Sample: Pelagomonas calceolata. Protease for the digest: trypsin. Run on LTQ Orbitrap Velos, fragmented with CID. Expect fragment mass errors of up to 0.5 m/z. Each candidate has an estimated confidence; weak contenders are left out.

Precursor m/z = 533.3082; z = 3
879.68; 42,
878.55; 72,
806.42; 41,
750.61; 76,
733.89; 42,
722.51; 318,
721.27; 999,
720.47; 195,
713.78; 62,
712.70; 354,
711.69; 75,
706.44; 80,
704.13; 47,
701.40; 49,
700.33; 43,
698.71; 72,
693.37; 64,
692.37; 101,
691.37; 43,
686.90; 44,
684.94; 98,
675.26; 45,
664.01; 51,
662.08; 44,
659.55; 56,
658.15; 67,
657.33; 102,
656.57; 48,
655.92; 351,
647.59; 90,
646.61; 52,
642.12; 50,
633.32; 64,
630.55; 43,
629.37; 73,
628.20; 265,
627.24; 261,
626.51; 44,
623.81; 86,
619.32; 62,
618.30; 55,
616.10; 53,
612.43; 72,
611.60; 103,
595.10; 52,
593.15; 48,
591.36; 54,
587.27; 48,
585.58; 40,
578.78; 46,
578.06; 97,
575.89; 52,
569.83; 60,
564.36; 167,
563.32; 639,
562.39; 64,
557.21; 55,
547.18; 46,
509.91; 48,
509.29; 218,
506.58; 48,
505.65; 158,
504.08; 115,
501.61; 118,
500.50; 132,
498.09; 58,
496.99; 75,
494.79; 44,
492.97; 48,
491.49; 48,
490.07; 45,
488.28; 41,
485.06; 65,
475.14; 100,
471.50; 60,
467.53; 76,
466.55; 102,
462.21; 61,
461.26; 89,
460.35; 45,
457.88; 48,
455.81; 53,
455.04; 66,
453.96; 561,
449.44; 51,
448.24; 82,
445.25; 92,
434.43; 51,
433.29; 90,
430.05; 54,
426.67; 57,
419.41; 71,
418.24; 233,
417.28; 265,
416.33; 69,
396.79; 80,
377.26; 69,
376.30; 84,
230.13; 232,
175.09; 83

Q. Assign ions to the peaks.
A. 175.09 is y1, 453.96 is y5++, 611.60 is y8++, 448.24 is b2, 563.32 is b3, 692.37 is b4, 806.42 is b5, 655.92 is b7++, 712.70 is b8++, 564.36 is b3 M+1

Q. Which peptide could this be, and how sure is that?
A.
1) [TMT6plex]-FADENFK[TMT6plex]LR (confidence 0.95)

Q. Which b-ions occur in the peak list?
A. b2, b3, b4, b5, b7 and b8.